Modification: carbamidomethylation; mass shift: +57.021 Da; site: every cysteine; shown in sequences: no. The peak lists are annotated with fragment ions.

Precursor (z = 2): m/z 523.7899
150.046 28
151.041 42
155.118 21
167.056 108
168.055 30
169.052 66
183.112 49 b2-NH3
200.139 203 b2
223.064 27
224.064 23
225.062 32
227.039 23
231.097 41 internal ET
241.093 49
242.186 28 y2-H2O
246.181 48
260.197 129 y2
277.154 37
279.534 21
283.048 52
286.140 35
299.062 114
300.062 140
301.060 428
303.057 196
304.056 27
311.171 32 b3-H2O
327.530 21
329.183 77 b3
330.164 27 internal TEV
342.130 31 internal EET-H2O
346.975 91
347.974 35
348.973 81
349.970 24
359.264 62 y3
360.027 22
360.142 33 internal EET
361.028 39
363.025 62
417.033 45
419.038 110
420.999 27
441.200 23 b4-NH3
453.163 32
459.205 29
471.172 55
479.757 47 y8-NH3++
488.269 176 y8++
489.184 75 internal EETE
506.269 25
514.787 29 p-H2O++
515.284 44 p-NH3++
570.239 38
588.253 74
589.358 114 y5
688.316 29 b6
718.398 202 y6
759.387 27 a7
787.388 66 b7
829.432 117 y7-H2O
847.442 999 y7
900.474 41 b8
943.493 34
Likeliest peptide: AKEETEVLK
P(correct): 0.99
Molecular formula: C45H79N11O17 | Mass error: -0.3 ppm | Backbone bonds with an ion: 7 of 8 | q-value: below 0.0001 | Protein match: Uncharacterized protein aq_1259 (aq_1259, O67300) | Protein positions: 45-53 | Precursor neutral mass: 1045.565 Da | Residues the ladder does not order: T5-E6

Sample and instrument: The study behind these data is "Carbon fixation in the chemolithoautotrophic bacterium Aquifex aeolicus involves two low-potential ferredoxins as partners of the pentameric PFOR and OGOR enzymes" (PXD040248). The biological material was derived from Aquifex aeolicus. Sample details: strain: VF5; material: cells; medium: SME mineral medium with thiosulfate under H2/CO2; time: late exponential phase; extract: total protein extract (5% SDS), S-Trap digestion. Enzymatic digestion was performed using trypsin. Instrument: Q Exactive; fragmentation: HCD.